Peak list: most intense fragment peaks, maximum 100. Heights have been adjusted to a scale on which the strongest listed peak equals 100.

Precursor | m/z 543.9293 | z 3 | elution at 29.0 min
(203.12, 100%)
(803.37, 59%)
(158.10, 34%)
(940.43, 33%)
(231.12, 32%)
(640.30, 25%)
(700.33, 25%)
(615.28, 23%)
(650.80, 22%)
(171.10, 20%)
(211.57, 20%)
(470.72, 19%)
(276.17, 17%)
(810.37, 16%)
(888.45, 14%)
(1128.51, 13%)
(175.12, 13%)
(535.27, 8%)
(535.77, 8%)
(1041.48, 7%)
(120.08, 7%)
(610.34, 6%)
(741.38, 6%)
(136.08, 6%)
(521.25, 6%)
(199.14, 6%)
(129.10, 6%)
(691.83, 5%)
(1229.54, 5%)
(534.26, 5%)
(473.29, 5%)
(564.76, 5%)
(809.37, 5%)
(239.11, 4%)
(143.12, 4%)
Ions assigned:
y1+	175.12
y5+	640.30
y6+	803.37
y7+	940.43
y7++	470.72
y8+	1041.48
y8++	521.25
y9+	1128.51
y9++	564.76
y10+	1229.54
y10++	615.28
y11++	650.80
y12++	700.33
b2+	231.12
y12-NH3++	691.83
a2+	203.12
VV internal	199.14
TH internal	239.11
imm Y	136.08
Match: MVVATSTHYSQSYR
ID confidence: high
Mods: none
Elemental formula: C70H108N20O23S
Calculated mass: 1628.7617 Da
Precursor error: +2.7 ppm
Matched intensity: 69%
Measured neutral mass: 1628.766 Da
Order not fixed by the main ion series: M1-V2, S10-Y13

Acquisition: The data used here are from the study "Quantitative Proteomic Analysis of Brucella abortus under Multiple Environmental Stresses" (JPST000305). Organism: Brucella abortus. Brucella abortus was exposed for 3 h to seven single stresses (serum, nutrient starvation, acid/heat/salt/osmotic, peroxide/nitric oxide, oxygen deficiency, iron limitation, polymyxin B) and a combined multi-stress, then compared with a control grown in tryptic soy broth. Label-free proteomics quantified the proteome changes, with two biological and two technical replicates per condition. Sample conditions: strain: 104-M; material: cells. The digesting enzyme was trypsin. The mass spectrometer used for acquisition was Q Exactive.